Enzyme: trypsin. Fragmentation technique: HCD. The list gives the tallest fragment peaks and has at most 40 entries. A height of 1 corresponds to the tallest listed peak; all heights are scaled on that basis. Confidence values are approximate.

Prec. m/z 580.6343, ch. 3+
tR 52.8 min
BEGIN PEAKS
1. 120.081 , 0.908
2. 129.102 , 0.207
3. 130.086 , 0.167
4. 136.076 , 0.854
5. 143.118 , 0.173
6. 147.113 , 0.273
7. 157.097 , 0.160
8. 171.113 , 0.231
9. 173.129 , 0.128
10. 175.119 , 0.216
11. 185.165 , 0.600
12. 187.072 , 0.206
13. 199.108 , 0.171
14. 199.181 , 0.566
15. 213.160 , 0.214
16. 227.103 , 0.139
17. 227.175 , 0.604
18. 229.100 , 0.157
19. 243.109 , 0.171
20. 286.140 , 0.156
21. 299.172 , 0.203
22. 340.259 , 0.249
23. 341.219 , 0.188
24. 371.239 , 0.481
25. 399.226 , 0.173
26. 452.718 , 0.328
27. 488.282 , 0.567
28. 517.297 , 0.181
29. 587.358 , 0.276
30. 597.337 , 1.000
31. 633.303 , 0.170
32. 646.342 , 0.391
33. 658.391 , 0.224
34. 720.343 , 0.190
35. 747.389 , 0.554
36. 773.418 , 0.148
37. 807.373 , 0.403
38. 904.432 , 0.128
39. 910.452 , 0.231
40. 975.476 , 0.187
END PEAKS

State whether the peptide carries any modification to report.
The answer is no.

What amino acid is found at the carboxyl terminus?
Lysine, K.

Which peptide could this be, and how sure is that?
IVGEIGFNYTEEQLK
Confidence: 99%

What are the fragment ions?
imm(F) 120.081
y1-H2O+ 129.102
y1-NH3+ 130.086
imm(Y) 136.076
y1+ 147.113
a2+ 185.165
b2+ 213.160
int. VGE 286.140
b4+ 399.226
y4+ 517.297
y5+ 646.342
y6+ 747.389
y7+ 910.452

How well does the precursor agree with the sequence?
The error is +1.9 ppm, given a calculated m/z of 580.6332.

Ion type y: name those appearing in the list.
y1, y4, y5, y6 and y7.

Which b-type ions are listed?
b2 and b4.

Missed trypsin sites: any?
No missed sites.